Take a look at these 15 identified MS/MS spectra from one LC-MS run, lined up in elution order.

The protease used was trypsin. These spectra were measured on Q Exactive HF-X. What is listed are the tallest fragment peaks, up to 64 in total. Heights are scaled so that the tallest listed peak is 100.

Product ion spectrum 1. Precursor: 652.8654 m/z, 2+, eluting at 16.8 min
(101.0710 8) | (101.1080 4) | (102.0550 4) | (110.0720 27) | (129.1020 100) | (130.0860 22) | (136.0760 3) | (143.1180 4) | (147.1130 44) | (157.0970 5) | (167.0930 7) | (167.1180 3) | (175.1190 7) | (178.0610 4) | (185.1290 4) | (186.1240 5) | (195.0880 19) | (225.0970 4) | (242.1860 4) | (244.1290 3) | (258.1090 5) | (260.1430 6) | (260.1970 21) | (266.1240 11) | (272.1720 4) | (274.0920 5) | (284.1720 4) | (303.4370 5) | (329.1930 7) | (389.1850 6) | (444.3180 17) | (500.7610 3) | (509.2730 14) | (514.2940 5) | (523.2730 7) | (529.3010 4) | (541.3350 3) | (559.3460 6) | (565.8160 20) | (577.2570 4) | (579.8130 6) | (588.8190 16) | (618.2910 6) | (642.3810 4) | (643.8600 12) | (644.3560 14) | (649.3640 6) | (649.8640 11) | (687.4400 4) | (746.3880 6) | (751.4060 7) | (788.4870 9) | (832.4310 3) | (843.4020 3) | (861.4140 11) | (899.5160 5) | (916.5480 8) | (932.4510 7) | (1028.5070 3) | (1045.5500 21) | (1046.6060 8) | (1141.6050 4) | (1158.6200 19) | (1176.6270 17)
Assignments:
| m/z | ion |
|---|---|
| 129.10 | y1-H2O |
| 147.11 | y1 |
| 130.09 | y1-NH3 |
| 260.20 | y2 |
| 1158.62 | b10 |
| 1176.63 | y10 |
| 444.32 | y4 |
| 588.82 | y10 2+ |
| 644.36 | prec-NH3 2+ |
| 643.86 | prec-H2O 2+ |
| 861.41 | b7 |
| 788.49 | y7 |
| 101.07 | imm Q |
| 916.55 | y8 |
| 932.45 | b8 |
| 523.27 | b9 2+ |
| 579.81 | b10 2+ |
| 389.19 | b3 |
| 559.35 | y5 |
| 746.39 | b6 |
| 618.29 | b5 |
| 260.14 | b2 |
| 514.29 | y9-H2O 2+ |
| 258.11 | int EQ |
| 899.52 | y8-NH3 |
| 101.11 | a1 |
| 687.44 | y6 |
| 242.19 | y2-H2O |
| 185.13 | int AL |
| 102.06 | imm E |
| 541.34 | y5-H2O |
| 244.13 | int KD |
| 843.40 | b7-H2O |
| 1028.51 | b9-NH3 |
Likeliest peptide: KMEQTKDALLK (firm, 99%)

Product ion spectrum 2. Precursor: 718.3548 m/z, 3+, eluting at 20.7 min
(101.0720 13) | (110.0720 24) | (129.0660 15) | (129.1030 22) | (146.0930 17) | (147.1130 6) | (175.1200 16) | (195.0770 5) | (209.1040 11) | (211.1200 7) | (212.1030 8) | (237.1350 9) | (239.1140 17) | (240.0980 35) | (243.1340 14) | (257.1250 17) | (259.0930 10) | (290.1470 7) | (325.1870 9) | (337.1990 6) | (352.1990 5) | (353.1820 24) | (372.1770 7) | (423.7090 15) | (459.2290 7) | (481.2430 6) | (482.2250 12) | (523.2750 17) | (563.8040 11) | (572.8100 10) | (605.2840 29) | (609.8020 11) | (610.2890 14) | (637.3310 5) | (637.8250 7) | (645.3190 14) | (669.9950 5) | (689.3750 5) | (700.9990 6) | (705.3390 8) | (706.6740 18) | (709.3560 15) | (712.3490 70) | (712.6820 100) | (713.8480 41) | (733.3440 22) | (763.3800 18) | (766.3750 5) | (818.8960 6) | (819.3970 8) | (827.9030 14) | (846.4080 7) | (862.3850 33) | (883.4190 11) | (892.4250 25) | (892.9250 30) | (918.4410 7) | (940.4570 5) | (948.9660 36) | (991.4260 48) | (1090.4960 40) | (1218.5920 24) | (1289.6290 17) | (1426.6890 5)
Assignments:
| m/z | ion |
|---|---|
| 712.68 | prec-NH3 3+ |
| 712.35 | prec-H2O 3+ |
| 991.43 | y8 |
| 713.85 | y12 2+ |
| 1090.50 | y9 |
| 948.97 | y16 2+ |
| 240.10 | b2-NH3 |
| 862.39 | y7 |
| 892.93 | y15 2+ M+1 |
| 605.28 | y5 |
| 892.43 | y15 2+ |
| 110.07 | imm H |
| 353.18 | b3-NH3 |
| 1218.59 | y10 |
| 733.34 | y6 |
| 763.38 | y13 2+ |
| 523.28 | b9-H2O 2+ |
| 1289.63 | y11 |
| 257.13 | b2 |
| 239.11 | b2-H2O |
| 175.12 | y1 |
| 423.71 | b7-H2O 2+ |
| 709.36 | b6-H2O |
| 645.32 | y11 2+ |
| 243.13 | int LE |
| 610.29 | b5-H2O |
| 827.90 | y14 2+ |
| 101.07 | a1 |
| 482.23 | b4-NH3 |
| 883.42 | y15-H2O 2+ |
| 609.80 | y10 2+ |
| 209.10 | int HA |
| 259.09 | int EE |
| 572.81 | b10-H2O 2+ |
| 237.14 | int VH |
| 819.40 | y14-NH3 2+ |
| 705.34 | y12-NH3 2+ |
| 372.18 | int LEE |
| 459.23 | b8-H2O 2+ |
| 918.44 | b8-NH3 |
| 637.83 | b11-NH3 2+ |
| 846.41 | b7-H2O |
| 818.90 | y14-H2O 2+ |
| 481.24 | b4-H2O |
| 337.20 | int HAK |
| 637.33 | b11-H2O 2+ |
| 1426.69 | y12 |
| 940.46 | y16-NH3 2+ |
| 352.20 | b3-H2O |
| 766.38 | b13-NH3 2+ |
Likeliest peptide: QQLEEVHAKVEEQGNQMR (firm, 99%)

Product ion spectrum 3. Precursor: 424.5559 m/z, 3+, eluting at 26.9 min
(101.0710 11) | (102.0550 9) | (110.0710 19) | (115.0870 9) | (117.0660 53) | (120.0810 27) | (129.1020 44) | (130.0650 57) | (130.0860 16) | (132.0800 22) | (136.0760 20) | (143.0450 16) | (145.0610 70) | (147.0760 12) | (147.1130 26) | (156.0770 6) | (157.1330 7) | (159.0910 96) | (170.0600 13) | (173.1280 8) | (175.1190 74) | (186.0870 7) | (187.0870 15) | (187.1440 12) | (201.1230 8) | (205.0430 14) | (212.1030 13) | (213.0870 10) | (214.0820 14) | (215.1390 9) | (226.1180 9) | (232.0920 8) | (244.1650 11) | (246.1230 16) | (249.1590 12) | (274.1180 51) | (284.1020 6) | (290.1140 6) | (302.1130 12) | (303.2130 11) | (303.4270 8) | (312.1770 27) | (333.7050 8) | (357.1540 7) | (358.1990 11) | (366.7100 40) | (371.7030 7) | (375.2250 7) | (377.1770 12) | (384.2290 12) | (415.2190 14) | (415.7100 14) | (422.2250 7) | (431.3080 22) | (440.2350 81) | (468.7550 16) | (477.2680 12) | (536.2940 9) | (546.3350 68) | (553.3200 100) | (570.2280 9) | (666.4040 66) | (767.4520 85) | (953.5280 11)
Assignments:
| m/z | ion |
|---|---|
| 553.32 | y4 |
| 159.09 | imm W |
| 767.45 | y6 |
| 440.24 | y3 |
| 175.12 | y1 |
| 145.06 | b2 |
| 666.40 | y5 |
| 117.07 | a2 |
| 274.12 | int SW |
| 312.18 | y2 |
| 110.07 | imm H |
| 246.12 | int SW-CO |
| 468.76 | y7-NH3 2+ |
| 214.08 | b3-H2O |
| 384.23 | y6 2+ |
| 477.27 | y7 2+ |
| 187.14 | int TL-CO |
| 101.07 | imm Q |
| 953.53 | y7 |
| 215.14 | int TL |
| 536.29 | y4-NH3 |
| 333.71 | y5 2+ |
| 232.09 | b3 |
| 375.23 | y6-H2O 2+ |
| 422.23 | y3-H2O |
Likeliest peptide: SGSSWTLIQHR (firm, 99%)

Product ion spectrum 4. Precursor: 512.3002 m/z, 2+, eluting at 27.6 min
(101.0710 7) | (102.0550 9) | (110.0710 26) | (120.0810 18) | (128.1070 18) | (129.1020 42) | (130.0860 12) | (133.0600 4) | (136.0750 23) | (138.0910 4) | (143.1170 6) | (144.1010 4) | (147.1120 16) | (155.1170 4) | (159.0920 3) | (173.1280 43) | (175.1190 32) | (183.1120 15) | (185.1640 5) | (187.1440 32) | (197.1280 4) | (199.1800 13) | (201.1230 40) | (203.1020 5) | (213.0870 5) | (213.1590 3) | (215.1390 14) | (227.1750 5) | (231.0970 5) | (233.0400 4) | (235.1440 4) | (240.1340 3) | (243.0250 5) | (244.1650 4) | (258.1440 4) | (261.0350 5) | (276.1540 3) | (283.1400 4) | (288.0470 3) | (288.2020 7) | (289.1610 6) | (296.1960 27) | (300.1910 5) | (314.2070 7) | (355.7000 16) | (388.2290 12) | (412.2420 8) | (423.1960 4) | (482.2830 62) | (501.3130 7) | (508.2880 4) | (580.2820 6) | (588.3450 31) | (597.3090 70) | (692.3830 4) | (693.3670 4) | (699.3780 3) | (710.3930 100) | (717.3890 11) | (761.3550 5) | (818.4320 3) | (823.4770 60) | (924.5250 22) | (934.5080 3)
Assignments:
| m/z | ion |
|---|---|
| 710.39 | y6 |
| 597.31 | y5 |
| 482.28 | y4 |
| 823.48 | y7 |
| 173.13 | a2 |
| 201.12 | b2 |
| 175.12 | y1 |
| 187.14 | int TI-CO |
| 296.20 | b3-H2O |
| 110.07 | imm H |
| 924.53 | y8 |
| 355.70 | y6 2+ |
| 183.11 | b2-H2O |
| 215.14 | int TI |
| 199.18 | int IL-CO |
| 412.24 | y7 2+ |
| 288.20 | y2 |
| 314.21 | b3 |
| 580.28 | y5-NH3 |
| 227.18 | int IL |
| 197.13 | int TI-H2O |
| 692.38 | y6-H2O |
| 693.37 | y6-NH3 |
| 423.20 | int LDGH |
Likeliest peptide: VTILDGHLR (firm, 99%)

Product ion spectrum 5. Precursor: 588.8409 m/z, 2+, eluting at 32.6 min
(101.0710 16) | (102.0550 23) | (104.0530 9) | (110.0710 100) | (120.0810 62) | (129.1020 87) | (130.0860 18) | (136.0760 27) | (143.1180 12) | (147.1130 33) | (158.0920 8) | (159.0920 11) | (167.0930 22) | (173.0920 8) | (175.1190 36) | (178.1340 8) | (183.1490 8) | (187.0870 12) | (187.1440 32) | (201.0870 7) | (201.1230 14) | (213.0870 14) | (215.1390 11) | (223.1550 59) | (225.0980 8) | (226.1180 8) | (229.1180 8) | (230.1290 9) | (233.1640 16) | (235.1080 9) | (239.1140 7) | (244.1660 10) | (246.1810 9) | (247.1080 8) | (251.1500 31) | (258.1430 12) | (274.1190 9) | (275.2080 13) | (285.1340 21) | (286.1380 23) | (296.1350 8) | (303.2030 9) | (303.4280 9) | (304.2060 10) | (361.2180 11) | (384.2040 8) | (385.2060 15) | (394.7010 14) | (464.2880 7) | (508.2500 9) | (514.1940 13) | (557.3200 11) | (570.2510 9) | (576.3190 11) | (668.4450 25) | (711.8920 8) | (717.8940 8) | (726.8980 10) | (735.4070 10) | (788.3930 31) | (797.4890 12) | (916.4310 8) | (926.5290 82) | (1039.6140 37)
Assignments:
| m/z | ion |
|---|---|
| 110.07 | imm H |
| 926.53 | y8 |
| 223.16 | a2 |
| 1039.61 | y9 |
| 175.12 | y1 |
| 251.15 | b2 |
| 668.45 | y6 |
| 102.06 | imm E |
| 797.49 | y7 |
| 158.09 | y1-NH3 |
Likeliest peptide: HIEEPVALLR (firm, 99%)

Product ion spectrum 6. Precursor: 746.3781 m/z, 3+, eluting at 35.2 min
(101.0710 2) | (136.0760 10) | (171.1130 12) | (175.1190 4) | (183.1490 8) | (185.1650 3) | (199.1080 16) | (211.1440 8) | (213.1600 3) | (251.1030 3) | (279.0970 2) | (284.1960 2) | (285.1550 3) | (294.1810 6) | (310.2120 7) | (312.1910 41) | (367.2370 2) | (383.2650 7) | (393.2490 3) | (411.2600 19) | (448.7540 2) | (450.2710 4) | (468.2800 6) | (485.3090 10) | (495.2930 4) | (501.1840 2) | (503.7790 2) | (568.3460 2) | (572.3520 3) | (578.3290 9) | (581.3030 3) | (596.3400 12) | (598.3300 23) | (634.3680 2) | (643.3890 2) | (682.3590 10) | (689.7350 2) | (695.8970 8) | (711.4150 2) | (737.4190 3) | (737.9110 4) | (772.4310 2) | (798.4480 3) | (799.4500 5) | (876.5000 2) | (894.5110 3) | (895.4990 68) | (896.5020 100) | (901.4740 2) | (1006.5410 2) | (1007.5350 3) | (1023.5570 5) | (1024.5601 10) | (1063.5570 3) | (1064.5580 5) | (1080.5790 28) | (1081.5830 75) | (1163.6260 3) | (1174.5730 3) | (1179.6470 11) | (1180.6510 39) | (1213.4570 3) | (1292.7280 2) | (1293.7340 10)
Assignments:
| m/z | ion |
|---|---|
| 175.12 | y1 |
| 1063.56 | b11 |
| 1174.57 | y11 |
| 572.35 | y5 |
| 101.07 | imm Q |
| 901.47 | y8 |
| 772.43 | y7 |
| 643.39 | y6 |
| 634.37 | b7 |
Likeliest peptide: GHLVVAGVSDQGSEEEAGQVLR (good, 90%)

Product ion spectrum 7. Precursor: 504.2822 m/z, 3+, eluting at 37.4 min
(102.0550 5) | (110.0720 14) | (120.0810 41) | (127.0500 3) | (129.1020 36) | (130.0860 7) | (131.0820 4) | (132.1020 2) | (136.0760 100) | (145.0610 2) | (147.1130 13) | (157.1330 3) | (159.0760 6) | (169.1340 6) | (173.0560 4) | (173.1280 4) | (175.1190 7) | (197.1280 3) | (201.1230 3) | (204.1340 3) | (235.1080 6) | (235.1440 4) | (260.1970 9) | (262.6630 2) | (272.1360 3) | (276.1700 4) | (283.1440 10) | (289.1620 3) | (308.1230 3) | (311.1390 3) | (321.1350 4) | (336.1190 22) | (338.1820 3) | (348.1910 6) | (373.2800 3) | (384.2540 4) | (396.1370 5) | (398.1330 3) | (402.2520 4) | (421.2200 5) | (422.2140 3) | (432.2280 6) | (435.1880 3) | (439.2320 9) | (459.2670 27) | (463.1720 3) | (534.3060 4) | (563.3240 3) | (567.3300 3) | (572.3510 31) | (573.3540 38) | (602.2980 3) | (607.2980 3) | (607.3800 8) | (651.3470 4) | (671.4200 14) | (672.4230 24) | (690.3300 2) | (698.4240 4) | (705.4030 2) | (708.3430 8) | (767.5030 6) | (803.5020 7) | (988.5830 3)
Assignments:
| m/z | ion |
|---|---|
| 120.08 | imm F |
| 129.10 | y1-H2O |
| 110.07 | imm H |
| 147.11 | y1 |
| 260.20 | y2 |
| 607.38 | y5 |
| 708.34 | b7 |
| 130.09 | y1-NH3 |
| 803.50 | y7 |
| 159.08 | b2 |
| 348.19 | int SFL |
| 131.08 | a2 |
| 402.25 | y7 2+ |
| 988.58 | y9 |
| 422.21 | int GNLH |
| 373.28 | y3 |
| 563.32 | y10 2+ |
| 690.33 | b7-H2O |
| 705.40 | y13 2+ |
Likeliest peptide: TGNLHGQPVSFLLK (firm, 99%)

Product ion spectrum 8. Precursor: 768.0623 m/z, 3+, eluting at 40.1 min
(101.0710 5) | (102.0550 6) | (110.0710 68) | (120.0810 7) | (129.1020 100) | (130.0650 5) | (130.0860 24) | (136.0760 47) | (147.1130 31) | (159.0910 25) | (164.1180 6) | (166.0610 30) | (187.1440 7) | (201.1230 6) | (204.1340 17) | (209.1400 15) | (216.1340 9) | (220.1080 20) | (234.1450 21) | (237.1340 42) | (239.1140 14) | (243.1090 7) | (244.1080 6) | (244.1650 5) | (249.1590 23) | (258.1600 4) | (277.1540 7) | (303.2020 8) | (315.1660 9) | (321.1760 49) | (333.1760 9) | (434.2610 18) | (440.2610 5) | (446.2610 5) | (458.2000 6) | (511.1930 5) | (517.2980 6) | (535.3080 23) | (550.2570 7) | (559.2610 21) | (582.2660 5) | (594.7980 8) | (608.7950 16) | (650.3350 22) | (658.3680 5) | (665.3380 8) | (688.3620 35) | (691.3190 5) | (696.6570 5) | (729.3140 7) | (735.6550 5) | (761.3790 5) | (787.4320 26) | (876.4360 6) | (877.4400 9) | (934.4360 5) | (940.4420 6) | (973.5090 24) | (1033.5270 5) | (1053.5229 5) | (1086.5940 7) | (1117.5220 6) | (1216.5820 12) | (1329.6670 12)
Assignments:
| m/z | ion |
|---|---|
| 129.10 | y1-H2O |
| 110.07 | imm H |
| 136.08 | imm Y |
| 688.36 | y7 |
| 147.11 | y1 |
| 787.43 | y8 |
| 159.09 | imm W |
| 130.09 | y1-NH3 |
| 973.51 | y9 |
| 249.16 | a2 |
| 559.26 | b9 2+ |
| 204.13 | y2 |
| 608.80 | b10 2+ |
| 1329.67 | b11 |
| 1216.58 | b10 |
| 333.18 | y3 |
| 315.17 | y3-H2O |
| 665.34 | b11 2+ |
| 243.11 | int GNA |
| 550.26 | b9-H2O 2+ |
| 1086.59 | y10 |
| 277.15 | b2 |
| 102.06 | imm E |
| 1117.52 | b9 |
| 517.30 | y5 |
| 446.26 | y4 |
Likeliest peptide: YLKTEHESEVLWVGNAIEGK (firm, 99%)

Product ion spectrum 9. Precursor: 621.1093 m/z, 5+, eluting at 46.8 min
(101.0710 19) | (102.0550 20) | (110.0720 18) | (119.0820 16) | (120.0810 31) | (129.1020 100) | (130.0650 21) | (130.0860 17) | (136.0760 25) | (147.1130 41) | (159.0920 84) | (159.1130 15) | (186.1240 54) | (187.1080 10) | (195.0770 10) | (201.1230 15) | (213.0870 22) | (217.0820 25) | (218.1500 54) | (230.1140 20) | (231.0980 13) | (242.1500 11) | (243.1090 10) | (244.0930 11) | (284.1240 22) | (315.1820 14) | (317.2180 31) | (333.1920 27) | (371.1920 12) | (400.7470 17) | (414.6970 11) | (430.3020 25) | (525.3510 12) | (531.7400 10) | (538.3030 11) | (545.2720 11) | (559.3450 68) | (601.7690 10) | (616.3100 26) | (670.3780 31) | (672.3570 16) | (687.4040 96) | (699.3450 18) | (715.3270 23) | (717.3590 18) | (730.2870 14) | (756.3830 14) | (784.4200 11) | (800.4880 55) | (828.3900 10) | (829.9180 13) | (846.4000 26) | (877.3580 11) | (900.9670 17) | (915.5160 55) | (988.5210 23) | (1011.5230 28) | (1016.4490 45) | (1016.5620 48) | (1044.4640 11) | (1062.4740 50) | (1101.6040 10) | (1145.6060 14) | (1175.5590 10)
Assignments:
| m/z | ion |
|---|---|
| 129.10 | y1-H2O |
| 159.09 | imm W |
| 1016.45 | b10 |
| 147.11 | y1 |
| 136.08 | imm Y |
| 988.52 | y8 |
| 284.12 | b3-H2O |
| 102.06 | imm E |
| 101.07 | imm Q |
| 110.07 | imm H |
| 130.09 | y1-NH3 |
| 900.97 | y15 2+ |
| 672.36 | y11 2+ |
| 159.11 | a2 |
| 525.35 | y4 |
| 784.42 | y13-NH3 2+ |
| 1101.60 | y9 |
| 187.11 | b2 |
| 601.77 | b11 2+ |
Likeliest peptide: VSDPKSSEADWVTDQLNQINYADHKLK (good, 90%)
Probably mixed in: GKFPDATETDLQELVAK (3+), giving b2 186.12, y2 218.15, y3 317.22, b3 333.19, y4 430.30, b5 545.27, y5 559.35, b6 616.31, y6 687.40, b7 717.36, y7 800.49, b8 846.40, y8 915.52, y9 1016.56, b10 1062.47, y10 1145.61, b11 1175.56

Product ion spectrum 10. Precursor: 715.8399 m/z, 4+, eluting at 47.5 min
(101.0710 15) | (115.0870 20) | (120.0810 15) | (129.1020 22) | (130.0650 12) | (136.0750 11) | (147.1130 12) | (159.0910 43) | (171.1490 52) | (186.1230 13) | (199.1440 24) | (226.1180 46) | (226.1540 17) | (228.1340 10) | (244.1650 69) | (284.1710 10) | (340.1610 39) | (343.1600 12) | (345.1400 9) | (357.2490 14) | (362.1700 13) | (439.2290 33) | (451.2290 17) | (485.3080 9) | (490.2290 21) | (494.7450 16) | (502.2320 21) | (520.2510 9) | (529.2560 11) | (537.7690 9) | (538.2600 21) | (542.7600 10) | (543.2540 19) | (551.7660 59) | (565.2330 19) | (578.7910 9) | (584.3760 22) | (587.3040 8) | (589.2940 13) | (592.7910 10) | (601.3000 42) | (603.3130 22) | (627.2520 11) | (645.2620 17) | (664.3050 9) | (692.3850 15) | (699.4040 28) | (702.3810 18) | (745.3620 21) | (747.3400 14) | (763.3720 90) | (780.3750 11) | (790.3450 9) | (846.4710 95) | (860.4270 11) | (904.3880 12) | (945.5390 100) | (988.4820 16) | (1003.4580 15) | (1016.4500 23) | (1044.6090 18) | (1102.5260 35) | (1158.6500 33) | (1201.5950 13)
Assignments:
| m/z | ion |
|---|---|
| 551.77 | y9 2+ |
| 159.09 | imm W |
| 1102.53 | y9 |
| 1016.45 | b10 |
| 129.10 | y1-H2O |
| 543.25 | y9-NH3 2+ |
| 494.75 | y8 2+ |
| 988.48 | y8 |
| 101.07 | imm Q |
| 747.34 | y6 |
| 147.11 | y1 |
| 136.08 | imm Y |
| 860.43 | y7 |
| 780.38 | y13 2+ |
| 284.17 | y2 |
| 542.76 | y9-H2O 2+ |
Likeliest peptide: VSDPKSSEADWVTDQLNQINYADHK (good, 90%)

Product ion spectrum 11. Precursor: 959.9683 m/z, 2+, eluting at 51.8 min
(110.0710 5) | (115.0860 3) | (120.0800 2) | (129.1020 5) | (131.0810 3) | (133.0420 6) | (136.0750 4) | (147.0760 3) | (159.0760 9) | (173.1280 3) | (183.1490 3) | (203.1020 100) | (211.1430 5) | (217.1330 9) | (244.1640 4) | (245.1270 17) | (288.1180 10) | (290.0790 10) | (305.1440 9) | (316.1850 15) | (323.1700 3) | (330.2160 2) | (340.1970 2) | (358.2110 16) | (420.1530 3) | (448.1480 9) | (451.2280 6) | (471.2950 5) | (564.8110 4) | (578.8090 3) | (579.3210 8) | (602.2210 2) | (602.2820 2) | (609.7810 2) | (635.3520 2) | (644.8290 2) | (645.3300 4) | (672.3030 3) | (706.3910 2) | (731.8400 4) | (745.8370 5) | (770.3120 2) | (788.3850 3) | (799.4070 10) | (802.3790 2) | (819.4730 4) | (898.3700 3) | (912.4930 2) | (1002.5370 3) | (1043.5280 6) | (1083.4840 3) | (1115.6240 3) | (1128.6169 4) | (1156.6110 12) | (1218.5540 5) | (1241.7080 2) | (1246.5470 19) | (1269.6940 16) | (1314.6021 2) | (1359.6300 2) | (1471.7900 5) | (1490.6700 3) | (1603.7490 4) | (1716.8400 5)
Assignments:
| m/z | ion |
|---|---|
| 203.10 | y2 |
| 1246.55 | b12 |
| 245.13 | int PF |
| 358.21 | int PFI |
| 316.19 | y3 |
| 288.12 | b3 |
| 290.08 | int EC(cam) |
| 217.13 | int PF-CO |
| 448.15 | b4 |
| 159.08 | b2 |
| 579.32 | int PGPAQK |
| 451.23 | int PGPAQ |
| 133.04 | imm C(cam) |
| 1716.84 | b16 |
| 745.84 | b14 2+ |
| 1218.55 | a12 |
| 211.14 | int LP |
| 471.30 | int PFIL |
| 1471.79 | y14 |
| 645.33 | int PAQKGY |
| 1603.75 | b15 |
| 136.08 | imm Y |
| 131.08 | a2 |
| 183.15 | int LP-CO |
| 898.37 | b9 |
| 420.15 | a4 |
| 323.17 | int PGPA |
| 1490.67 | b14 |
| 1083.48 | b11 |
| 672.30 | b13 2+ |
| 770.31 | b8 |
| 120.08 | imm F |
| 602.22 | b6 |
| 802.38 | b15 2+ |
Likeliest peptide: SAEC(cam)PGPAQKGYPFILPS (firm, 99%)

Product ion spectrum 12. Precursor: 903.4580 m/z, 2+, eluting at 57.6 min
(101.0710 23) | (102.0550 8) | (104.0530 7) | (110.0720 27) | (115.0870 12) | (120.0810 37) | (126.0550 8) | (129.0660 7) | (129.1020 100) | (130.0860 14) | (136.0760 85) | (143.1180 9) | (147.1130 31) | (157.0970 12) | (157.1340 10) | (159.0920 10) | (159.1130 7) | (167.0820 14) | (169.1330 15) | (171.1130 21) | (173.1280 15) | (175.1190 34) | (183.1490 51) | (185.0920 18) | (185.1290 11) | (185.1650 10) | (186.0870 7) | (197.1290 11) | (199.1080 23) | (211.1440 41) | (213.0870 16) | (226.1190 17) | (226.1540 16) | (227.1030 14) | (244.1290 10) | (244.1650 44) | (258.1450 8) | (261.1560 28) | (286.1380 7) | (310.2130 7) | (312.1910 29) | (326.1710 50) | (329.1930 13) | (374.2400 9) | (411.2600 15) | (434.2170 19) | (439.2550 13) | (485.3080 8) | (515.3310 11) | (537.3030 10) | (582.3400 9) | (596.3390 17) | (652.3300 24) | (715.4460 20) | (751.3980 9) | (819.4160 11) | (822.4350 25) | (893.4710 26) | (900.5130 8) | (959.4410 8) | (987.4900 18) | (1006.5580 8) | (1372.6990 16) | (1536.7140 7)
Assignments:
| m/z | ion |
|---|---|
| 120.08 | imm F |
| 175.12 | y1 |
| 101.07 | imm Q |
| 434.22 | y3 |
| 987.49 | y8 |
| 1372.70 | b11 |
| 819.42 | b6 |
| 159.09 | imm W |
| 102.06 | imm E |
| 1536.71 | y12 |
| 104.05 | imm M |
Likeliest peptide: LRSWFEPLVEDMQR (good, 90%)

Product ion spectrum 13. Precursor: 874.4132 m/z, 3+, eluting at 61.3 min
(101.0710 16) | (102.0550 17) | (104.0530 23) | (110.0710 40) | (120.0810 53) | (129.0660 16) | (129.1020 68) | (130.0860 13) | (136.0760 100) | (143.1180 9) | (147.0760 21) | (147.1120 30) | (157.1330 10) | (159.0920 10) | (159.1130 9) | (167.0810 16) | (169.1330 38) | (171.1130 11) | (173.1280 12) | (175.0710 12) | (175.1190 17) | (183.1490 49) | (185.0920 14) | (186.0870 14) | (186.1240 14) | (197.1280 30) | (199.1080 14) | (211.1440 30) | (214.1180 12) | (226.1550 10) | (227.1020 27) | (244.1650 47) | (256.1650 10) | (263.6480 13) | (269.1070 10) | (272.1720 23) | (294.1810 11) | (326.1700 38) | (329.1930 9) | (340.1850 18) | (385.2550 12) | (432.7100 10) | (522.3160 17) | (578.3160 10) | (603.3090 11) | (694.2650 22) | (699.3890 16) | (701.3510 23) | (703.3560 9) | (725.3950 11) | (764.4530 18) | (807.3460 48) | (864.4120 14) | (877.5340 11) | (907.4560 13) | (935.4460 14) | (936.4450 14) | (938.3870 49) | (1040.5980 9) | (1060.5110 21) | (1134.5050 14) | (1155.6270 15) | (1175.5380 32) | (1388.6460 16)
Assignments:
| m/z | ion |
|---|---|
| 136.08 | imm Y |
| 129.10 | y1-H2O |
| 120.08 | imm F |
| 938.39 | b7 |
| 807.35 | b6 |
| 110.07 | imm H |
| 1175.54 | y9 |
| 147.11 | y1 |
| 104.05 | imm M |
| 694.27 | b5 |
| 1060.51 | y8 |
| 1388.65 | y11 |
| 1134.51 | b9 |
| 130.09 | y1-NH3 |
| 725.40 | y5 |
| 269.11 | b2 |
| 159.09 | imm W |
Likeliest peptide: HMDFYIMPVVNVDGYDYTWKK (firm, 99%)

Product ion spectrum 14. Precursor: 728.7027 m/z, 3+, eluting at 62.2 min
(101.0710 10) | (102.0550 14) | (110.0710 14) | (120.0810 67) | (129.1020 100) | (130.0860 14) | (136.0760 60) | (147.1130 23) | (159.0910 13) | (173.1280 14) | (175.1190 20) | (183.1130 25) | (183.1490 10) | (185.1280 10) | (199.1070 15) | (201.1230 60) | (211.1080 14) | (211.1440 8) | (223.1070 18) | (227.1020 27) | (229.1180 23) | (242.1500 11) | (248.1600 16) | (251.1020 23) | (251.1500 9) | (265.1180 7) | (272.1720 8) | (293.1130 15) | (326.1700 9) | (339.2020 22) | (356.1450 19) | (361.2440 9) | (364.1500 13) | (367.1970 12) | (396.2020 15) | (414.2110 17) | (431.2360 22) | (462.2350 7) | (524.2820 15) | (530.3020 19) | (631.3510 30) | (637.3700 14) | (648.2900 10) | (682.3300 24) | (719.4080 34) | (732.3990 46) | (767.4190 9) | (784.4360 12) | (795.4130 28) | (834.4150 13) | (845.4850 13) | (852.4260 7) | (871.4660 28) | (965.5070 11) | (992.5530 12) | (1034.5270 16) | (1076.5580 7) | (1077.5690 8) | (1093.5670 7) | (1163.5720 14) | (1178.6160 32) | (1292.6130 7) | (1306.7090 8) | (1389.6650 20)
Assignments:
| m/z | ion |
|---|---|
| 120.08 | imm F |
| 136.08 | imm Y |
| 871.47 | y7 |
| 795.41 | b7 |
| 682.33 | b6 |
| 1389.67 | y11 |
| 175.12 | y1 |
| 356.15 | int PEE |
| 414.21 | b3 |
| 1034.53 | y8 |
| 524.28 | y4 |
| 396.20 | b3-H2O |
| 1163.57 | y9 |
| 110.07 | imm H |
| 102.06 | imm E |
| 637.37 | y5 |
| 784.44 | y6 |
| 767.42 | a7 |
| 251.15 | b2 |
| 1292.61 | y10 |
Likeliest peptide: HLYPNGLPEEYSFLTTFR (good, 90%)

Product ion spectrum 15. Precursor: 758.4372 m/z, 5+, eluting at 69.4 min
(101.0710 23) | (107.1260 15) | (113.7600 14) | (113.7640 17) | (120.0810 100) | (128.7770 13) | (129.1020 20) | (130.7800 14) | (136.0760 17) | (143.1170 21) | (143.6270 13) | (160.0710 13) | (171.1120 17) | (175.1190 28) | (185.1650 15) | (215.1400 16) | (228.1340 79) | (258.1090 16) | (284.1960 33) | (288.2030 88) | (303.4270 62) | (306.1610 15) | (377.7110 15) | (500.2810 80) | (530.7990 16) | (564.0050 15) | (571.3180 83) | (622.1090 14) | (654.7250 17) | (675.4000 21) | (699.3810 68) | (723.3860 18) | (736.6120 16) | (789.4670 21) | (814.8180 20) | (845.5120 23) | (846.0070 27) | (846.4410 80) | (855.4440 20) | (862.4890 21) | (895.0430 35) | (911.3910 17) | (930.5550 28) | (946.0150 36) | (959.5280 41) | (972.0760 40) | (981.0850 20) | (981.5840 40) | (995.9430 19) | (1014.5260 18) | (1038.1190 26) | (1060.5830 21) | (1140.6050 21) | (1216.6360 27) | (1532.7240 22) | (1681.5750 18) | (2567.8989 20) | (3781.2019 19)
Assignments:
| m/z | ion |
|---|---|
| 120.08 | imm F |
| 288.20 | y2 |
| 571.32 | y5 |
| 846.44 | y7 |
| 500.28 | y4 |
| 228.13 | b2 |
| 699.38 | y6 |
| 959.53 | y8 |
| 972.08 | b17-H2O 2+ |
| 981.58 | b26 3+ |
| 895.04 | b15 2+ |
| 284.20 | int LVA |
| 930.56 | b16 2+ |
| 175.12 | y1 |
| 1216.64 | y10 |
| 846.01 | b14 2+ M+1 |
| 845.51 | b14 2+ |
| 101.07 | imm Q |
| 143.12 | int VA-CO |
| 981.09 | b17 2+ |
| 136.08 | imm Y |
| 171.11 | int VA |
| 215.14 | int TL |
| 258.11 | int QE |
| 564.01 | b14 3+ |
Likeliest peptide: VQLPKLHLKYQLDLVATLSQLGLQELFQAPDLR (good, 90%)